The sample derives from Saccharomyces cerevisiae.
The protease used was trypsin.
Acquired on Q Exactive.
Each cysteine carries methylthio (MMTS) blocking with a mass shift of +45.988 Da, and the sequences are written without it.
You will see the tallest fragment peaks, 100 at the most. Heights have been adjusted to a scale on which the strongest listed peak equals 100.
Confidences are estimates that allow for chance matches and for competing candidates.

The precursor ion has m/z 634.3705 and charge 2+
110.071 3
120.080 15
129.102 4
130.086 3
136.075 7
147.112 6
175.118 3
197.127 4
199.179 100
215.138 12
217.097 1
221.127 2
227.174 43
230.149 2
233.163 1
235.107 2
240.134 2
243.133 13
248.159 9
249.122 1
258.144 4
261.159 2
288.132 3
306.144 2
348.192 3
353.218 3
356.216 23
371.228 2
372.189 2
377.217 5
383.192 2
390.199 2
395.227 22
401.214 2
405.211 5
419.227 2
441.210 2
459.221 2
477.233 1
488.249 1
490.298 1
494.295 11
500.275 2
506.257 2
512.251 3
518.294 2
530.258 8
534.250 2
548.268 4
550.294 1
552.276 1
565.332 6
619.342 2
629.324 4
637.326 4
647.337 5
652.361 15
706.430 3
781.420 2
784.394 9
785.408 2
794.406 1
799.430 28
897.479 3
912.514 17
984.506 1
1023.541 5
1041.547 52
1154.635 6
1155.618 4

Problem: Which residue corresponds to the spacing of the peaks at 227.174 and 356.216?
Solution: Here the gap is 129.042, a match for glutamate (E) with its residue mass of 129.043.

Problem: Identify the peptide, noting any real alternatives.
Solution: IIEIFSAVFTK
Probability correct: 0.99

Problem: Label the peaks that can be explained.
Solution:
| m/z | ion |
|---|---|
| 120.08 | imm F |
| 129.10 | y1-H2O |
| 130.09 | y1-NH3 |
| 147.11 | y1 |
| 199.18 | a2 |
| 215.14 | internal IE-CO |
| 217.10 | internal FS-H2O |
| 221.13 | internal FT-CO |
| 227.17 | b2 |
| 230.15 | y2-H2O |
| 233.16 | internal IF-CO |
| 235.11 | internal FS |
| 240.13 | internal SAV-H2O |
| 243.13 | internal IE |
| 248.16 | y2 |
| 249.12 | internal FT |
| 258.14 | internal SAV |
| 261.16 | internal IF |
| 288.13 | internal FSA-H2O |
| 306.14 | internal FSA |
| 348.19 | internal IFS |
| 356.22 | b3 |
| 372.19 | internal EIF-H2O |
| 377.22 | y3-H2O |
| 390.20 | internal EIF |
| 395.23 | y3 |
| 405.21 | internal FSAV |
| 419.23 | internal IFSA |
| 477.23 | internal EIFS |
| 494.30 | y4 |
| 565.33 | y5 |
| 652.36 | y6 |
| 781.42 | y7-H2O |
| 799.43 | y7 |
| 912.51 | y8 |
| 1023.54 | y9-H2O |
| 1041.55 | y9 |
| 1154.64 | y10 |

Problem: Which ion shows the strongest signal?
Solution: Peak at m/z 199.179, assigned a2: the first 2 residues (II), charge 1+, minus CO.

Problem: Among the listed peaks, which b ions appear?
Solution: b2 and b3.

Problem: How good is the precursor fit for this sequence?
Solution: Using the theoretical m/z of 634.3685, one obtains an error of +3.2 ppm.